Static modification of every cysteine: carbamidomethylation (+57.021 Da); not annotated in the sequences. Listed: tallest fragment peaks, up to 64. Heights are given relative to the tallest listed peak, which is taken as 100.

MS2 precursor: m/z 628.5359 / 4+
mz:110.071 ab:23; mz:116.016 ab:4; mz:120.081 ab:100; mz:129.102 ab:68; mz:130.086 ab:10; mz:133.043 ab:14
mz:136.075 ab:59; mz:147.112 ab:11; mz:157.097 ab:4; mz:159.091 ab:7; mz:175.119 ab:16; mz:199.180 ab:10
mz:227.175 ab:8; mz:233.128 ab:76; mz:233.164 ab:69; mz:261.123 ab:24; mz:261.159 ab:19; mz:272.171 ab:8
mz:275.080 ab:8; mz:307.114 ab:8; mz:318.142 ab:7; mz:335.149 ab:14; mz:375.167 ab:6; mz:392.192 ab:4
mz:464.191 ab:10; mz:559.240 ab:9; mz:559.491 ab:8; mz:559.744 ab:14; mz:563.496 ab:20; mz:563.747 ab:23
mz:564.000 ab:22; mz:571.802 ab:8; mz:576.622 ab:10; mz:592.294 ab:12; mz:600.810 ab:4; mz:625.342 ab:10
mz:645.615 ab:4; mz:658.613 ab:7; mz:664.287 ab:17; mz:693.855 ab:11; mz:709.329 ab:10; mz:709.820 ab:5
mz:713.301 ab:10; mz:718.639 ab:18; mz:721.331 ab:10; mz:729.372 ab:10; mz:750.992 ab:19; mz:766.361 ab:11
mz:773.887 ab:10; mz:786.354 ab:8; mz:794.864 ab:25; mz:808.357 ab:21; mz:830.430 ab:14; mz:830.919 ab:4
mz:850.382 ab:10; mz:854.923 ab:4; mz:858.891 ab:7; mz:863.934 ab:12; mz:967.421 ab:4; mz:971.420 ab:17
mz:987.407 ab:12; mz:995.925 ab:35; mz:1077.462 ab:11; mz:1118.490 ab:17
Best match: LFPYGGCQGNGNKFYSEKECR, very strong
Mods: only the fixed ones | Backbone bonds with an ion: 16 of 20 | Source protein: Protein AMBP (AMBP, P02760) | Neutral mass: 2510.114 Da
Marked peaks: Imm-F (120.081), Imm-C(cam) (133.043), Imm-Y (136.075), y1 (175.119), int(PY-CO) (233.128), a2 (233.164), int(PY) (261.123), b2 (261.159), int(GGC) (275.080), int(PYG) (318.142), y2 (335.149), int(PYGG) (375.167), y3 (464.191), y8++ (559.744), y19++++ (563.496), y19++++ isotope (563.747), y19++++ 2nd isotope (564.000), y4 (592.294), y17+++ (664.287), y11++ (709.329), y18+++ (718.639), y5 (721.331), y19+++ (750.992), y12++ (766.361), y13-NH3++ (786.354), y13++ (794.864), y6 (808.357), y14-NH3++ (850.382), y14++ (858.891), y16++ (967.421), y7 (971.420), y17-NH3++ (987.407), y17++ (995.925), y18++ (1077.462), y8 (1118.490)

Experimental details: Material from Homo sapiens was analysed. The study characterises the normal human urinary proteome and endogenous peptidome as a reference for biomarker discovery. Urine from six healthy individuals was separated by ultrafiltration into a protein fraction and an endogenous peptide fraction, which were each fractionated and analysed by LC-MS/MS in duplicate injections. These are HCD spectra.